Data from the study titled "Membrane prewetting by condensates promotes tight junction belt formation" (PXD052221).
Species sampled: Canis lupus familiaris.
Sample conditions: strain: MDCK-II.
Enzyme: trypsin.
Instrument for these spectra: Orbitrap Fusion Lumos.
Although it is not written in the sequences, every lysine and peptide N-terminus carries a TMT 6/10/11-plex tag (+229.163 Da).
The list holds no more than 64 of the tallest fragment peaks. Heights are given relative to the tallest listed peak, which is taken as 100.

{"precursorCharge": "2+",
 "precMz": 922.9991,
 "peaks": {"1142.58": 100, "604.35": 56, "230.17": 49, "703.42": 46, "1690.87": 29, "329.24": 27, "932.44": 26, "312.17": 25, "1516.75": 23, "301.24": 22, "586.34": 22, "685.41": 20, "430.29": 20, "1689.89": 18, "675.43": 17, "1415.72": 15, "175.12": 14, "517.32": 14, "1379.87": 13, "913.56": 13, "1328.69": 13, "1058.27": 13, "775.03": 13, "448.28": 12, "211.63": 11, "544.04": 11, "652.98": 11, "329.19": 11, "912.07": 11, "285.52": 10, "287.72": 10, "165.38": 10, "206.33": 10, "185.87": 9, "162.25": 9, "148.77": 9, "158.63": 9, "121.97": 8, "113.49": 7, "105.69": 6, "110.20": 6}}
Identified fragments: 175.12 [y1]; 230.17 [tag ion]; 301.24 [a1]; 312.17 [y3-17]; 329.19 [y3]; 329.24 [b1]; 430.29 [b2]; 517.32 [b3]; 586.34 [b4-18]; 604.35 [b4]; 675.43 [a5]; 685.41 [b5-18]; 703.42 [b5]; 913.56 [b7]; 932.44 [y10]; 1142.58 [y12]; 1415.72 [y15]
ID: VTSSVPLPSGSTSSPGR [confident]
Mods: only the fixed ones
Chemical formula: C75[13C]4H134N21[15N]O28
From protein: Sorting nexin-17 (SNX17, A0A8C0S6S6)
Protein's organism: Canis lupus
Neutral mass: 1843.984 Da
Residues whose order the peaks leave open: P6-L7, P8-S14, P15-G16